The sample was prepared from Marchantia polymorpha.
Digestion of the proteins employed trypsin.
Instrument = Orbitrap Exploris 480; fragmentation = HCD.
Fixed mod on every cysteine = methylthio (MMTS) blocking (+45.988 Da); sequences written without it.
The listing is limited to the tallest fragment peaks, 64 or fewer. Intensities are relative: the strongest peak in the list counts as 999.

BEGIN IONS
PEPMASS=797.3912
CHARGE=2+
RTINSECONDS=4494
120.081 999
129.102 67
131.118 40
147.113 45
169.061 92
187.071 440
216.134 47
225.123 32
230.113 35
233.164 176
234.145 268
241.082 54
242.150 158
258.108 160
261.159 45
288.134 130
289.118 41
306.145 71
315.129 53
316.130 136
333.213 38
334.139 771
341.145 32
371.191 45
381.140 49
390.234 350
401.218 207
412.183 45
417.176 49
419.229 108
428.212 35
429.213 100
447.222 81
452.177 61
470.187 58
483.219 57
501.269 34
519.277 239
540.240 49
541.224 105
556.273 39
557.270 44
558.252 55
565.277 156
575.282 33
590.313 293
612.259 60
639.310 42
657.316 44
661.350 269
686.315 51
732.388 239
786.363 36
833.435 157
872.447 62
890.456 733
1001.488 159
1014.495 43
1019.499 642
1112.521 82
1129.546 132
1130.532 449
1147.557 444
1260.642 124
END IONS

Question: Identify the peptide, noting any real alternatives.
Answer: EGFIQEGTAAAEGVSK, firm

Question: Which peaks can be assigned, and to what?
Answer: 120.081 imm. F; 334.139 b3; 890.456 y10; 1019.499 y11; 1130.532 y12-NH3; 1147.557 y12; 187.071 b2; 390.234 y4; 590.313 y6; 661.350 y7; 234.145 y2; 519.277 y5; 732.388 y8; 233.164 int FI-CO; 258.108 int QE; 1001.488 y11-H2O; 242.150 int IQ; 833.435 y9; 565.277 y12-H2O²⁺; 316.130 b3-H2O; 1129.546 y12-H2O; 1260.642 y13; 419.229 a4; 429.213 b4-H2O; 169.061 b2-H2O; 447.222 b4; 306.145 a3; 129.102 y1-H2O; 872.447 y10-H2O; 558.252 b5-NH3; 315.129 int QEG; 686.315 b6-H2O; 216.134 y2-H2O; 371.191 int IQE; 147.113 y1; 261.159 int FI; 557.270 b5-H2O; 333.213 y3; 230.113 int GTA; 428.212 int IQEG; 501.269 y5-H2O; 575.282 b5

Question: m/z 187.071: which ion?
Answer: The ion observed at m/z 187.071 is b2. It represents the first 2 residues (EG), charge 1+.